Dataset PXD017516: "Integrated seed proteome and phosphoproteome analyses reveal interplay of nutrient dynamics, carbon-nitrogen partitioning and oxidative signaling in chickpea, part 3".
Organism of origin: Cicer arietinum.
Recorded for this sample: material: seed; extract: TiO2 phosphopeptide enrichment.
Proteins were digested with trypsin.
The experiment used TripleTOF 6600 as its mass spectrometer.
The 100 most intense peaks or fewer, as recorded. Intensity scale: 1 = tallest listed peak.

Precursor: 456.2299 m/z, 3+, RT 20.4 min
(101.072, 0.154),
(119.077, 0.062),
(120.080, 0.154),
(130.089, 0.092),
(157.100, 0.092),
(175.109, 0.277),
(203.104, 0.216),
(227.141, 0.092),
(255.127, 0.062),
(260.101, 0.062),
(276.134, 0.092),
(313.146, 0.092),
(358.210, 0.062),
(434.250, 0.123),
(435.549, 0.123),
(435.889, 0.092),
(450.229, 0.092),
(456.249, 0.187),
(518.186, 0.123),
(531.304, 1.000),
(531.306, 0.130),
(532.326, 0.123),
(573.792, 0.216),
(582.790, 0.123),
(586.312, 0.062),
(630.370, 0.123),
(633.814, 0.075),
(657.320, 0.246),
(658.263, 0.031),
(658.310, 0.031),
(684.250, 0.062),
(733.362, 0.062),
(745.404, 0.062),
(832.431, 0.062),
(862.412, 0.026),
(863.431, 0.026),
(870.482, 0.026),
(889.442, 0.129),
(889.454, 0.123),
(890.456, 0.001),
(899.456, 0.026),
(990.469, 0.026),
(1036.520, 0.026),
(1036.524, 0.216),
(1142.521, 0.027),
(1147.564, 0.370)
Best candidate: TTQFGSDVPMKR (prob. 99%)
Modifications: none; Formula: C58H95N17O19S; Calculated mass: 1365.6711 Da; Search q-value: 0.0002; From protein: NADPH-dependent aldehyde reductase 1, chloroplastic-like (LOC101506833, A0A1S2XVM2); Protein positions: 275-286; Organism: Cicer arietinum; Observed mass: 1365.668 Da; Stretches of unproven order: M10-R12
Peak labels: 101.072 (Q immonium) | 120.080 (F immonium) | 175.109 (a2) | 203.104 (b2) | 276.134 (int(QF)) | 313.146 (b3-18) | 434.250 (y3) | 450.229 (precursor-18(3+)) | 531.306 (y4) | 573.792 (y10-18(2+)) | 582.790 (y10(2+)) | 630.370 (y5) | 745.404 (y6) | 832.431 (y7) | 889.454 (y8) | 890.456 (y8 iso1) | 1036.524 (y9) | 1147.564 (y10-17)